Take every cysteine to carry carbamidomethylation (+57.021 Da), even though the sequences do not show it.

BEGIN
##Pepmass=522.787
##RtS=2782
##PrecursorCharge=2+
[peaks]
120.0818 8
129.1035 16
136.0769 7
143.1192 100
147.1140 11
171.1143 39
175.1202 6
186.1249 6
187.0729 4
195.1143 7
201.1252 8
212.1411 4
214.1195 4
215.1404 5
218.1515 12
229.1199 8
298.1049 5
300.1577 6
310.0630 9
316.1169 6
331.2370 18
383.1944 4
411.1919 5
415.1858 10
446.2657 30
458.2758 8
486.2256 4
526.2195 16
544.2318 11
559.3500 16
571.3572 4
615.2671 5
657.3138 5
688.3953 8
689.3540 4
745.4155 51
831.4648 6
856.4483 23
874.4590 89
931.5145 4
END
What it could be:
  AVEGEIDLAK (prob. 0.99)
Calculated monoisotopic mass: 1043.5499 Da | Explained intensity: 78% | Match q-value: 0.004 | From protein: DNA replication licensing factor MCM5 (MCM5, P33992) | Protein's organism: Homo sapiens | Measured neutral mass: 1043.559 Da
Explained peaks: 129.1035 (y1-H2O) | 143.1192 (a2) | 147.1140 (y1) | 171.1143 (b2) | 187.0729 (EG internal) | 201.1252 (y2-NH3) | 218.1515 (y2) | 229.1199 (VE internal) | 298.1049 (EGE-H2O internal) | 300.1577 (b3) | 316.1169 (EGE internal) | 331.2370 (y3) | 415.1858 (VEGE internal) | 446.2657 (y4) | 486.2256 (b5) | 559.3500 (y5) | 688.3953 (y6) | 745.4155 (y7) | 856.4483 (y8-H2O) | 874.4590 (y8)

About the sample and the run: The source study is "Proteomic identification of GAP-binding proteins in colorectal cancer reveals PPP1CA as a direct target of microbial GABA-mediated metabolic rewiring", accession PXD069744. Material from Homo sapiens was analysed. Experimental condition: strain: RKO; material: cell lysate; health: colorectal cancer; treatment: vehicle (DMSO). The protease used was trypsin. Instrument used: Orbitrap Fusion Lumos. Fragmentation used: HCD.